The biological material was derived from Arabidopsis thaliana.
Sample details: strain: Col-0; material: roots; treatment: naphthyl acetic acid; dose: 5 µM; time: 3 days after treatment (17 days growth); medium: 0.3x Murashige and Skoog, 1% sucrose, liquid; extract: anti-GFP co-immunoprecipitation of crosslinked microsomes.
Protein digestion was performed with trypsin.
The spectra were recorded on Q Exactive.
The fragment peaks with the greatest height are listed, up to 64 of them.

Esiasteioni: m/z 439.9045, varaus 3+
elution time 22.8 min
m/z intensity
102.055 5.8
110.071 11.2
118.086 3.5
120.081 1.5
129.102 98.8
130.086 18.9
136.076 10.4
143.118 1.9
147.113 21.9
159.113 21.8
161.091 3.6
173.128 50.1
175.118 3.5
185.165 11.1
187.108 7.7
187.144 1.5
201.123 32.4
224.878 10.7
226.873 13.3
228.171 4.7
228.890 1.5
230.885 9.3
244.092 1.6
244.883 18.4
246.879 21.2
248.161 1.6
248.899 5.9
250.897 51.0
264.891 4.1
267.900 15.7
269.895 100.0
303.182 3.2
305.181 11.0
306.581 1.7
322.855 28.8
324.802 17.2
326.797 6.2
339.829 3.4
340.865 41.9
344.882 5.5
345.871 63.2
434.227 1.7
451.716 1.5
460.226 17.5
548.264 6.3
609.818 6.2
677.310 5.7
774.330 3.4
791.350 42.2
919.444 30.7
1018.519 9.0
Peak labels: {"147.11": "y1", "248.16": "y2", "305.18": "y3", "434.23": "y4", "548.26": "y5", "677.31": "y6", "791.35": "y7", "919.44": "y8", "460.23": "y8^2+", "1018.52": "y9", "609.82": "y11^2+", "187.11": "b2", "129.10": "y1-H2O", "130.09": "y1-NH3", "774.33": "y7-NH3", "451.72": "y8-NH3^2+", "159.11": "a2", "102.06": "imm(E)"}
Candidate peptides:
* VSLVKNENEGTK (prob. 0.99)
Modified residues: none
Molecular formula: C55H96N16O21
Explained intensity: 36%
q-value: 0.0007